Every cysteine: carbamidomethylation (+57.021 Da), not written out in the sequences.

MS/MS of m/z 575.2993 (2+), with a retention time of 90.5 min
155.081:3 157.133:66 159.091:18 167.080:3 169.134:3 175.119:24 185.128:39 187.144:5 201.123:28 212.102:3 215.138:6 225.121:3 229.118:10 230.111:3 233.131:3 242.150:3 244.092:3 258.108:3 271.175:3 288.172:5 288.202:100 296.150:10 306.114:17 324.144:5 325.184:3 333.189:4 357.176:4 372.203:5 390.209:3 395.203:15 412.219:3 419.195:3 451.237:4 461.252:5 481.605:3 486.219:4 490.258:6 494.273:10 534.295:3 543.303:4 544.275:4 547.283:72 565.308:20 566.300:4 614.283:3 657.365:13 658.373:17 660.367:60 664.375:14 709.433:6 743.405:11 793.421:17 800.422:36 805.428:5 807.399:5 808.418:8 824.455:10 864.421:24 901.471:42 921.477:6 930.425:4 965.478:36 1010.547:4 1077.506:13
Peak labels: 175.119: y1, 288.202: y2, 490.258: y4, 547.283: y5, 660.367: y6, 807.399: y7, 864.421: y8, 965.478: y9, 185.128: b2, 271.175: y2-NH3, 743.405: y7-CH4SO, 395.203: y7-H2O^2, 800.422: y8-CH4SO, 901.471: y9-CH4SO, 325.184: b4-H2O, 157.133: a2, 543.303: precursor-CH4SO^2, 566.300: precursor-H2O^2, 187.144: internal LT-CO, 215.138: internal LT, 419.195: internal LTGM(+15.99)
Rank 1: ALTGM(+15.99)LGSDLR
Posterior probability: 99%
Modifications: oxidation on M5 | Chemical formula: C47H84N14O17S | Theoretical neutral mass: 1148.5860 Da | Error: -1.7 ppm | Matched intensity: 64% | Bonds covered: 8 of 10 | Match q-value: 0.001 | From protein: Translation initiation factor IF-2 (infB, Q9HV55) | Measured neutral mass: 1148.584 Da | Residues the ladder does not order: A1-L2, S8-D9
Likely also present: DLQEVAVYGR [z=2] - 229.118: b2, 357.176: b3, 486.219: b4, 494.273: y4, 565.308: y5, 664.375: y6, 793.421: y7, 921.477: y8

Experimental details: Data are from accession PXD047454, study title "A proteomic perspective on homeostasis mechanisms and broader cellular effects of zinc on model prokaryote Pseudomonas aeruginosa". Taxonomy: Pseudomonas aeruginosa PAO1. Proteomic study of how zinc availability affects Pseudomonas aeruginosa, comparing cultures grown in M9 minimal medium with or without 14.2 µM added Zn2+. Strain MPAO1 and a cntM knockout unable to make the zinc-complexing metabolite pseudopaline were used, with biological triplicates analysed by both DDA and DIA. Sample conditions: material: cells; medium: M9 minimal medium; time: 16 h (mid-log phase). Cleaved with trypsin. Recorded on Q Exactive.